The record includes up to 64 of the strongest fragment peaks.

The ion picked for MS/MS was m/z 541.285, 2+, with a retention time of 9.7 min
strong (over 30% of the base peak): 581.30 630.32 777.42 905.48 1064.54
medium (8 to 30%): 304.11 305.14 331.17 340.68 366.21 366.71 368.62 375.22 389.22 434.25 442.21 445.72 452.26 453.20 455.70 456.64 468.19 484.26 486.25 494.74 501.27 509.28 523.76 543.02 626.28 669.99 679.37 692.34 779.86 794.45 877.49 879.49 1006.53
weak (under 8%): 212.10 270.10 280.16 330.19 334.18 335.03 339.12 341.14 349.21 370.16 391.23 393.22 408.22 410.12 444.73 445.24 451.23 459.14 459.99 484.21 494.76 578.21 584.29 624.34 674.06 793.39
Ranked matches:
  KSVHEPVQTG - fairly confident, 95%
PTMs: none
Formula: C46H76N14O16
Monoisotopic mass: 1080.5564 Da
Matched intensity: 45%
Bonds covered: 5 of 9
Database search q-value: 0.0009
Precursor neutral mass: 1080.555 Da
What each peak is: y3 = 305.14, b6-NH3 2+ = 331.17, b7 2+ = 389.22, b4-H2O = 434.25, b8-NH3 2+ = 444.73, b8-NH3 2+ isotope = 445.24, b4 = 452.26, b9-H2O 2+ = 494.76, y5 = 501.27, b5 = 581.30, y6 = 630.32, b7 = 777.42, a8 = 877.49, b8 = 905.48, b9 = 1006.53

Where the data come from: Sample: Caulobacter vibrioides NA1000. Periplasmic/OM extraction with Zwittergent, FASP digestion with trypsin or trypsin/Glu-C, nanoElute C18 column, timsTOF Pro PASEF, Mascot search. The proteins underwent trypsin digestion. The mass spectrometer was timsTOF Pro.